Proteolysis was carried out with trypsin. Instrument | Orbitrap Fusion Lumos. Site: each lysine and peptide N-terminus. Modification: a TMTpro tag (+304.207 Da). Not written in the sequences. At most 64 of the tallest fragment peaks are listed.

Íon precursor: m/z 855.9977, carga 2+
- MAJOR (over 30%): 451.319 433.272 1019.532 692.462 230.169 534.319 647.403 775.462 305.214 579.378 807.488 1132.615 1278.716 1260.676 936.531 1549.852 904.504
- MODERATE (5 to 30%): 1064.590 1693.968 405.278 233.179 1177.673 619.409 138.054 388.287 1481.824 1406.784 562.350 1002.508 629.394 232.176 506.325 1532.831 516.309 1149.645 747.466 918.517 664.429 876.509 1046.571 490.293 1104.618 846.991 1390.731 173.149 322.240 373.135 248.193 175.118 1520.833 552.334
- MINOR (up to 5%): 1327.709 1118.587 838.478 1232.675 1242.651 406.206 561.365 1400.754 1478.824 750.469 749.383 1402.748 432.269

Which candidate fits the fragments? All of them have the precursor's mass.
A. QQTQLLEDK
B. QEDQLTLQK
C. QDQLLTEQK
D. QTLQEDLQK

The answer is QTLQEDLQK, option D. b and y ions matched: 4 for A, 8 for B, 6 for C and 16 for D.

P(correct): 99%
Fragment ions:
451.319,y1
579.378,y2
692.462,y3
807.488,y4
936.531,y5
1064.590,y6
1177.673,y7
1278.716,y8
433.272,b1
534.319,b2
647.403,b3
775.462,b4
904.504,b5
1019.532,b6
1132.615,b7
1260.676,b8
561.365,y2-H2O
562.350,y2-NH3
918.517,y5-H2O
1046.571,y6-H2O
516.309,b2-H2O
629.394,b3-H2O
1002.508,b6-NH3
1242.651,b8-H2O
405.278,a1
506.325,a2
619.409,a3
747.466,a4
876.509,a5
1104.618,a7
1232.675,a8
846.991,precursor-H2O^2
373.135,internal QED
305.214,intact tag